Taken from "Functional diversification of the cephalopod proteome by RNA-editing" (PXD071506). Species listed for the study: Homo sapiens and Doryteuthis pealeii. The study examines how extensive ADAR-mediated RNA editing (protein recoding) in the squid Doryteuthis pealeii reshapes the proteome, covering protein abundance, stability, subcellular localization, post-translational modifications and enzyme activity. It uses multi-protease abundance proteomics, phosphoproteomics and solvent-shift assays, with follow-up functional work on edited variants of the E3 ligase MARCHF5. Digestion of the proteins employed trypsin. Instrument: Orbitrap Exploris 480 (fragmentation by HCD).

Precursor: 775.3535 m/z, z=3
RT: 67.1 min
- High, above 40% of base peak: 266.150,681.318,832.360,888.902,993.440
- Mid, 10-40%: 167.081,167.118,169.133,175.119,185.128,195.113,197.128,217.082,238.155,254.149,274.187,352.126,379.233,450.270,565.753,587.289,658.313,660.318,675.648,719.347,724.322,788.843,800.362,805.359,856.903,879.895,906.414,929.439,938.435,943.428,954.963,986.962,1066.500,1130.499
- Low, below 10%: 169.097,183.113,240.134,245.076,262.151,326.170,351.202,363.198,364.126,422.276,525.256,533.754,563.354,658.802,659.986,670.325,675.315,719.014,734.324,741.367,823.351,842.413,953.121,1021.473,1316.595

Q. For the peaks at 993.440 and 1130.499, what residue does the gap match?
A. The step is 137.059; histidine (H) has residue mass 137.059 and matches it.

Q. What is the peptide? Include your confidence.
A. ALS[Phospho]PVLSEMSVHSTAM[Oxidation]SHTSR
Match confidence: 0.99

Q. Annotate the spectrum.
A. 175.119 (y1 +R), 262.151 (y2 +S), 363.198 (y3 +T), 587.289 (y5 +SH), 734.324 (y6 +M[Oxidation]), 805.359 (y7 +A), 906.414 (y8 +T), 993.440 (y9 +S), 1130.499 (y10 +H), 565.753 (y10++), 1316.595 (y12 +SV), 658.802 (y12++), 724.322 (y13++ +M), 788.843 (y14++ +E), 832.360 (y15++ +S), 888.902 (y16++ +L), 938.435 (y17++ +V), 986.962 (y18++ +P), 658.313 (y18+++), 185.128 (b2 +AL), 352.126 (b3 +S[Phospho]), 670.325 (y6-CH4SO), 741.367 (y7-CH4SO), 842.413 (y8-CH4SO), 1066.500 (y10-CH4SO), 533.754 (y10-CH4SO++), 800.362 (y15-CH4SO++), 823.351 (y15-H2O++), 856.903 (y16-CH4SO++), 879.895 (y16-H2O++), 929.439 (y17-H2O++), 954.963 (y18-CH4SO++), 1021.473 (y19-H3PO4++), 167.118 (b2-H2O), 254.149 (b3-H3PO4), 351.202 (b4-H3PO4), 450.270 (b5-H3PO4), 563.354 (b6-H3PO4), 169.133 (internal PV-CO), 197.128 (internal PV), 217.082 (internal SE), 364.126 (internal S[Phospho]PV)